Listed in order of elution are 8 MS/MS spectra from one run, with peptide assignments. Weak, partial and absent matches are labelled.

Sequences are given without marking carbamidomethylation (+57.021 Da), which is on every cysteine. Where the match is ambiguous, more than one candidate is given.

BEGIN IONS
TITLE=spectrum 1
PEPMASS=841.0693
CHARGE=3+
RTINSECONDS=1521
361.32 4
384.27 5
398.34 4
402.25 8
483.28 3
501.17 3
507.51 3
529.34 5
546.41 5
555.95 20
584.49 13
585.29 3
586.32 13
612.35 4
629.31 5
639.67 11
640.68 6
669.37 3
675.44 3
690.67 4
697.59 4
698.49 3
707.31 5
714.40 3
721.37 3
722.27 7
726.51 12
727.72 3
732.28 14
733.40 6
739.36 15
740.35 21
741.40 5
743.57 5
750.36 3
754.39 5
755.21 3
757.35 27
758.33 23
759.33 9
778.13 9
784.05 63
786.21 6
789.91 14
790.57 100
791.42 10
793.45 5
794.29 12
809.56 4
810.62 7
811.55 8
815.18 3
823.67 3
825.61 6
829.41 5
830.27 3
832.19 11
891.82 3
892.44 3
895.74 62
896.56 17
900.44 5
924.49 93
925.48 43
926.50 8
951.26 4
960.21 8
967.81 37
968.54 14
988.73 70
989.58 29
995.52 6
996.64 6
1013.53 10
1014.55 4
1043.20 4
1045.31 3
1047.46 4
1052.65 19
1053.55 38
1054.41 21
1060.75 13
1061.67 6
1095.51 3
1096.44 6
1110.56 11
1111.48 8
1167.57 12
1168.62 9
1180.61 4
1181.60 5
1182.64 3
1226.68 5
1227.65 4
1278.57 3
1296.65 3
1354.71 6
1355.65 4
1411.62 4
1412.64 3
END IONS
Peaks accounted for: nothing assigned
Possible sequences: none found

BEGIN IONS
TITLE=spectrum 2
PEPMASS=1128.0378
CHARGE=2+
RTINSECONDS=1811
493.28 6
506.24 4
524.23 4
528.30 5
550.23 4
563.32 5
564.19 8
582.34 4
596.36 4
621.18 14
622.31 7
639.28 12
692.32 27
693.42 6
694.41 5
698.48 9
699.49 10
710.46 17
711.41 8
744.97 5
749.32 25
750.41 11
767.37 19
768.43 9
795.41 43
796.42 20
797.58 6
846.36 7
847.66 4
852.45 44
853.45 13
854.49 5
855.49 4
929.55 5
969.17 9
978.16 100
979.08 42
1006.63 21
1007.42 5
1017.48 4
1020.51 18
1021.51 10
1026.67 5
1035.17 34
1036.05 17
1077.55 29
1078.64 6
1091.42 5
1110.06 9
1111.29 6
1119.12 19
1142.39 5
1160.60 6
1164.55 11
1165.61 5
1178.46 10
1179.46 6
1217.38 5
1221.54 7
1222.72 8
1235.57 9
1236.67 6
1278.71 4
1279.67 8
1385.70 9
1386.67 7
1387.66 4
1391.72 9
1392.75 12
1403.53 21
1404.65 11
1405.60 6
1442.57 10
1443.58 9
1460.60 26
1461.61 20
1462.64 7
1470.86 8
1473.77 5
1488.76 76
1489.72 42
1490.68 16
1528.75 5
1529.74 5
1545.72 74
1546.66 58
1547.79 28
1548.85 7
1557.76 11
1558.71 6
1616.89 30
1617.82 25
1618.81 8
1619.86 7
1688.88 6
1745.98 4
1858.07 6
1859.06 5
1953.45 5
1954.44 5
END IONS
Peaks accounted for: y5 528.30, y7 698.48, y8 795.41, y9 852.45, y11 1020.51, y12 1077.55, y13 1164.55, y14 1221.54, y15 1278.71, y16 1391.72, y17 1488.76, y17++ 744.97, y18 1545.72, y19 1616.89, y22++ 929.55, y23++ 978.16, y24++ 1006.63, y25++ 1035.17, b8 639.28, b9 710.46, b10 767.37, b14 1091.42, b15 1178.46, b16 1235.57, b18 1403.53, b19 1460.60, b20 1557.76, y18-NH3 1528.75, y23-H2O++ 969.17, b6-H2O 493.28, b7-H2O 550.23, b8-H2O 621.18, b9-H2O 692.32, b10-H2O 749.32, b11-H2O 846.36, b15-H2O 1160.60, b19-H2O 1442.57, prec-H2O++ 1119.12, b8-H2O iso1 622.31, b9-H2O iso1 693.42, b9 iso1 711.41, b10-H2O iso1 750.41, b10 iso1 768.43, y8 iso1 796.42, y9 iso1 853.45, y11 iso1 1021.51, y12 iso1 1078.64, y13 iso1 1165.61, b15 iso1 1179.46, b16 iso1 1236.67, b18 iso1 1404.65, b19-H2O iso1 1443.58, b19 iso1 1461.61, y17 iso1 1489.72, y18 iso1 1546.66, b20 iso1 1558.71, y19 iso1 1617.82
Possible sequences:
- GEGGPP(ox)GAAGPP(ox)GGSGPAGPP(ox)GPQGVK - 70%

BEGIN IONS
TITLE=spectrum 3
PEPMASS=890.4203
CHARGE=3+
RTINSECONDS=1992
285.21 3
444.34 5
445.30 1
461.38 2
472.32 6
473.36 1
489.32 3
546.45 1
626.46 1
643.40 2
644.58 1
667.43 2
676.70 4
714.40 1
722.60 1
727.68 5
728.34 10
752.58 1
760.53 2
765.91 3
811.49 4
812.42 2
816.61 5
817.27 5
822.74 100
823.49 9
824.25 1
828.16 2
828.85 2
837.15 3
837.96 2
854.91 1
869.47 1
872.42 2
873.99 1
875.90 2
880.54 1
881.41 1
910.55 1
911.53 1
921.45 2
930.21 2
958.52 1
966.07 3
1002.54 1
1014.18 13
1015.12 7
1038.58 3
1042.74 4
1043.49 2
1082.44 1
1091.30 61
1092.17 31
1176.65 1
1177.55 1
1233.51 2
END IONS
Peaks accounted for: y7 667.43, y9 811.49, y12 1038.58, y19++ 837.15, y23++ 1014.18, y23+++ 676.70, y24++ 1042.74, y25++ 1091.30, y26+++ 765.91, y28++ 1233.51, y28+++ 822.74, b5 489.32, b7 643.40, b21++ 930.21, b7 iso1 644.58, y9 iso1 812.42
Possible sequences:
- GFP(ox)GNPGPP(ox)GSP(ox)GAAGHQGAVGSP(ox)GPAGPR - 20%
- GFP(ox)GNPGP(ox)P(ox)GSPGAAGHQGAVGSP(ox)GPAGPR - 15%
These differ only in where the modification sits.

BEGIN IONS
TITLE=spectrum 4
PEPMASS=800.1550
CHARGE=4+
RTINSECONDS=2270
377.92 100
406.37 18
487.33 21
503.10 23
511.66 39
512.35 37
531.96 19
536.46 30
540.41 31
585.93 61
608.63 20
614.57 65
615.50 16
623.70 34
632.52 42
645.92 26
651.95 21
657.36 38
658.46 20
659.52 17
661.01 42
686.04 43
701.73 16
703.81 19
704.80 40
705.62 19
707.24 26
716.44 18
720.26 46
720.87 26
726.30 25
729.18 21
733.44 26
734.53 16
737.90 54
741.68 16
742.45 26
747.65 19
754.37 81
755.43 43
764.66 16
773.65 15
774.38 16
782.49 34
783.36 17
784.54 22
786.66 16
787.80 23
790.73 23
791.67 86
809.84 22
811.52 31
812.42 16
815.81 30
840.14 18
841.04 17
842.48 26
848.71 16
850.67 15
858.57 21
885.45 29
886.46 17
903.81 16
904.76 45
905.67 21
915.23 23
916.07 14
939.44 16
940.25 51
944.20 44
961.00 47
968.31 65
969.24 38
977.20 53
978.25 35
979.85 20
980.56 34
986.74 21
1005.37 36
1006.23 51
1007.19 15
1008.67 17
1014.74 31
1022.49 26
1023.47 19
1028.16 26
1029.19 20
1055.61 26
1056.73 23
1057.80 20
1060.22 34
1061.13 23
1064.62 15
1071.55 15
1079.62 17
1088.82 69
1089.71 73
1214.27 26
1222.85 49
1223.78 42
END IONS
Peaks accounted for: y5 487.33, y7 657.36, y8 754.37, y9 811.52, y9++ 406.37, y12 1079.62, y20++ 858.57, b9 885.45, b11 1055.61, b18++ 840.14, b21++ 939.44, b22++ 968.31, b24++ 1060.22, b25++ 1088.82, b28++ 1222.85, y11 or y24++ 1022.49, y7 iso1 658.46, y8 iso1 755.43, y9 iso1 812.42, b9 iso1 886.46
Possible sequences:
- GTKGP(ox)KGENGIVGP(ox)TGPVGAAGPSGPNGPP(ox)GPAGSR - 30%
- GTKGP(ox)KGENGIVGPTGP(ox)VGAAGPSGPNGPP(ox)GPAGSR - 20%
- GTKGPKGENGIVGP(ox)TGP(ox)VGAAGPSGPNGPP(ox)GPAGSR - 10%
These differ only in where the modification sits.

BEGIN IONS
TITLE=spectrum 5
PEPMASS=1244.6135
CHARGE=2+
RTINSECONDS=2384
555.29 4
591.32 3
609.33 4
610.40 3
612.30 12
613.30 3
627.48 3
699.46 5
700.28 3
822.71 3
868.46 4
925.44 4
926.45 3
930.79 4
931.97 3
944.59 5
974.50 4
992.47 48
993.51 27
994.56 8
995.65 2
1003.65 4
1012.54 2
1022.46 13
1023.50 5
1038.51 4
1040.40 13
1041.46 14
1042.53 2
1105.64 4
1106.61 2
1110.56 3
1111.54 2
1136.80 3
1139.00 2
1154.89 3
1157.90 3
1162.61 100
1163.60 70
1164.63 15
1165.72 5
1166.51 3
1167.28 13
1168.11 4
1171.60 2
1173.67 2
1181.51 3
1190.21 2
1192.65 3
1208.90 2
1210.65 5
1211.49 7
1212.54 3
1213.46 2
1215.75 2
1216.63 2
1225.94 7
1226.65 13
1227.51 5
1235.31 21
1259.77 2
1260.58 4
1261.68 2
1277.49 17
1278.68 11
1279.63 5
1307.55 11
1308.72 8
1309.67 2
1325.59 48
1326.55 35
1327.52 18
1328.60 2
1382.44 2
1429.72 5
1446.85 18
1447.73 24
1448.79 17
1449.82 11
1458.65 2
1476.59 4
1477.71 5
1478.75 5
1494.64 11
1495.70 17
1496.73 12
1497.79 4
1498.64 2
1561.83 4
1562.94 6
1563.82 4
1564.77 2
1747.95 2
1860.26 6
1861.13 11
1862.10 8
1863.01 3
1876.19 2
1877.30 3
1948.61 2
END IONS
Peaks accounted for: nothing assigned
Possible sequences: unassigned

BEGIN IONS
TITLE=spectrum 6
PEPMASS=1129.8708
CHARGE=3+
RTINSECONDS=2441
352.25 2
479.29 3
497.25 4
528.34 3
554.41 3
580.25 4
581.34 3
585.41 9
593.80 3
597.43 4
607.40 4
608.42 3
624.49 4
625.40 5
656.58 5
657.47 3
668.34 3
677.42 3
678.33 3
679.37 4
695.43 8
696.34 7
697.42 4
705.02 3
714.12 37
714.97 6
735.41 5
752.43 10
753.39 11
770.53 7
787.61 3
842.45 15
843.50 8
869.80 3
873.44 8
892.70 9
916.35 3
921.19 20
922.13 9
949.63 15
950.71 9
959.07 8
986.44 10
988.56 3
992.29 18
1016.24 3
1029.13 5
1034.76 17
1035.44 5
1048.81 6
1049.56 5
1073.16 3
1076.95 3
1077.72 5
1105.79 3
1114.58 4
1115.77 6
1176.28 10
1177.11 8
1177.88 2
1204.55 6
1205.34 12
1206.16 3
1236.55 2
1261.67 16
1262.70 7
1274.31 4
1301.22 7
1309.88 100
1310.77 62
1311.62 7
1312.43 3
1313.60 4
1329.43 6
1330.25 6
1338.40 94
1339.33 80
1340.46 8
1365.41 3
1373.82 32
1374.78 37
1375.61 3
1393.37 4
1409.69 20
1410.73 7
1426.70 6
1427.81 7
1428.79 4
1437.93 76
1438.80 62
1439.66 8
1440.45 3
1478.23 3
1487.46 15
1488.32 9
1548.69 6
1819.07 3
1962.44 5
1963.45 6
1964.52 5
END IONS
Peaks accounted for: nothing assigned
Possible sequences: no peptide assigned

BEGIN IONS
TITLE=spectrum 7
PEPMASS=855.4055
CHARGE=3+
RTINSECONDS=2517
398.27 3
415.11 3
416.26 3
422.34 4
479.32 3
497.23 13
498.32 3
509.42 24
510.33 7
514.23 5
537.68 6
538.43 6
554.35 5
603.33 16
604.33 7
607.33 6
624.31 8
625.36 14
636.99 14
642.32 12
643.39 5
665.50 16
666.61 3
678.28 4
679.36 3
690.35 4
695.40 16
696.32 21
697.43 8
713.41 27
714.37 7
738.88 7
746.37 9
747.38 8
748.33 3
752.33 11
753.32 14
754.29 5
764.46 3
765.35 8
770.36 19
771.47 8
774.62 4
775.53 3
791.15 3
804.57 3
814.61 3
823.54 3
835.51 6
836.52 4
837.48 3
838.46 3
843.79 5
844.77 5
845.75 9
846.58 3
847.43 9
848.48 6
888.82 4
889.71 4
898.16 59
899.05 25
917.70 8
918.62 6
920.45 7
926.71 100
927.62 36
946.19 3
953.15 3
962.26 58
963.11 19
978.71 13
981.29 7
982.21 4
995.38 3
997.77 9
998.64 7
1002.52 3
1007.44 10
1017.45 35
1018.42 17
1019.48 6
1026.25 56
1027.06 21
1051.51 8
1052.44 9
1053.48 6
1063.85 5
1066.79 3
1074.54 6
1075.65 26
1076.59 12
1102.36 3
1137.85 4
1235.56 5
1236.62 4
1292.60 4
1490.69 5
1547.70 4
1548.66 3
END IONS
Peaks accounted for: y11 1017.45, y11++ 509.42, y14++ 636.99, y15++ 665.50, y17++ 764.46, y20++ 898.16, y21++ 926.71, y22++ 962.26, y23++ 997.77, y24++ 1026.25, y25++ 1075.65, b5 415.11, b6 514.23, b8 642.32, b9 713.41, b10 770.36, b15 1235.56, b16 1292.60, b18 1490.69, b19 1547.70, y21-H2O++ 917.70, b6-NH3 497.23, b8-H2O 624.31, b8-NH3 625.36, b9-NH3 696.32, b10-H2O 752.33, b10-NH3 753.32, b17++ or b9-H2O 695.40, b6-NH3 iso1 498.32, b8 iso1 643.39, b9-NH3 iso1 697.43, b9 iso1 714.37, b10-NH3 iso1 754.29, b10 iso1 771.47, y11 iso1 1018.42, b15 iso1 1236.62, b19 iso1 1548.66
Possible sequences:
- GNDGAVGAAGPP(ox)GPTGPTGP(ox)P(ox)GFP(ox)GAAGAK - 35%

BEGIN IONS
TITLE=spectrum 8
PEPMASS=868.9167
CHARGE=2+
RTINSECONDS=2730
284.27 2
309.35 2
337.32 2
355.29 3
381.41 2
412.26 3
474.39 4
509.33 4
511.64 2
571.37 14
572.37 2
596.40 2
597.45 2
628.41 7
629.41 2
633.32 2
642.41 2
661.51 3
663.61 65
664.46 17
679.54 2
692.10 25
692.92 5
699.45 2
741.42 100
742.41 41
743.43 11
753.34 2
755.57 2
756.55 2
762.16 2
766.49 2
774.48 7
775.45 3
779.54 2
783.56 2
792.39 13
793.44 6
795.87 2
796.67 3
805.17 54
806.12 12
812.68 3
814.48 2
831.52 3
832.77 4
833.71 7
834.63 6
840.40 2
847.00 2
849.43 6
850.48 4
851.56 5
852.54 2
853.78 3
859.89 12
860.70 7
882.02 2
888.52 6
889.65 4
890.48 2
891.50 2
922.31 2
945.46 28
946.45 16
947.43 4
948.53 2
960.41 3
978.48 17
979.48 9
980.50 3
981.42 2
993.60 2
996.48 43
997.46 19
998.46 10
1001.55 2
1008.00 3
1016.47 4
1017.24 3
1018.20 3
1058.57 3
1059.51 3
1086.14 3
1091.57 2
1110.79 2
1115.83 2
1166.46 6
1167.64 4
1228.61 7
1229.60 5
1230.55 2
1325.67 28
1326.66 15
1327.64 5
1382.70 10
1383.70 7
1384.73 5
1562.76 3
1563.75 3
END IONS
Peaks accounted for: y4 474.39, y5 571.37, y6 628.41, y7 741.42, y8 888.52, y9 945.46, y10 1058.57, y12 1228.61, y13 1325.67, y13++ 663.61, y14 1382.70, y14++ 692.10, y15++ 756.55, y16++ 805.17, b4 355.29, b5 412.26, b6 509.33, b9 792.39, b10 849.43, b11 996.48, b13 1166.46, b17 1562.76, b4-H2O 337.32, b9-H2O 774.48, b10-H2O 831.52, b11-H2O 978.48, b12-H2O 1091.57, prec-H2O++ 859.89, y5 iso1 572.37, y6 iso1 629.41, y7 iso1 742.41, b9-H2O iso1 775.45, b9 iso1 793.44, y8 iso1 889.65, y9 iso1 946.45, b11-H2O iso1 979.48, b11 iso1 997.46, y10 iso1 1059.51, b13 iso1 1167.64, y12 iso1 1229.60, y13 iso1 1326.66, y14 iso1 1383.70, b17 iso1 1563.75
Possible sequences:
- AGPEGPP(ox)GLGFP(ox)GPP(ox)GER - 75%

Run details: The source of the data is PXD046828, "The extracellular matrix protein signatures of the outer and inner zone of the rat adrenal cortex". Sample origin: Rattus norvegicus. The study compares the extracellular matrix proteome of the outer fraction (capsule, subcapsular cells and zona glomerulosa) and the inner fraction (zona fasciculata/reticularis) of the rat adrenal cortex after decellularization. Samples from male and female rats (three pooled samples per sex and fraction, five animals each) were also compared by sex using label-free quantification. Decellularized ECM pellets solubilized in sodium deoxycholate, reduced, alkylated, trypsin digested, C18 desalted; EASY-nLC Reprosil C18-AQ 80 min gradient, LTQ-Orbitrap Velos positive DDA, CID top 21, label-free LFQ. Sample conditions: strain: Sprague-Dawley; extract: decellularized extracellular matrix; sex: female. Proteolysis was carried out with trypsin. Instrument: LTQ Orbitrap Velos, CID. The fragment scans are low resolution (about ±0.5 m/z).